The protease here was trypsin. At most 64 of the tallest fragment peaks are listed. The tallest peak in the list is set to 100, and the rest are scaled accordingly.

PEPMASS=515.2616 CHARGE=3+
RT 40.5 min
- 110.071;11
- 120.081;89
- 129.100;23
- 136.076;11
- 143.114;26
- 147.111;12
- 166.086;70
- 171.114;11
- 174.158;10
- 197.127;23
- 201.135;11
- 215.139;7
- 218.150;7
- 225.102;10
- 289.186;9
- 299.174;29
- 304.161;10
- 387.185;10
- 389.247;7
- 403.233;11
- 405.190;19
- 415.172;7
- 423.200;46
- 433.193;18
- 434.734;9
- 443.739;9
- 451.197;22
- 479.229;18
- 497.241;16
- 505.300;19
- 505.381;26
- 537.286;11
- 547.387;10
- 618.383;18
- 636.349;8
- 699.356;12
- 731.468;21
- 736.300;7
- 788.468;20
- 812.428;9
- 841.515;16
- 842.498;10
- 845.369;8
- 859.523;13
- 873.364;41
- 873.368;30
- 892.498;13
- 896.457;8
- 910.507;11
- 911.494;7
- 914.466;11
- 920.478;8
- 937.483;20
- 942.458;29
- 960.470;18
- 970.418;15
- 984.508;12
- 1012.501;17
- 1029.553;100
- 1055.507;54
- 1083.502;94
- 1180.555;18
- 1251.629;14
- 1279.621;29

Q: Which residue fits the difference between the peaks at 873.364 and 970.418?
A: Between the peaks lies a gap of 97.054, matching proline (P), for which the residue mass is 97.053.

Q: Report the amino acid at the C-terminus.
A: Phenylalanine, written F.

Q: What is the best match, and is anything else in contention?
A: YSAHNYHPLPVVF (prob. 0.99)

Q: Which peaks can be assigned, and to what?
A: {"H immonium": 110.071, "F immonium": 120.081, "Y immonium": 136.076, "y1": 166.086, "internal-HNY": 415.172, "b6": 736.300, "a7": 845.369, "b7": 873.364, "b8": 970.418, "a9": 1055.507, "b9": 1083.502, "b10": 1180.555, "a11": 1251.629, "b11": 1279.621}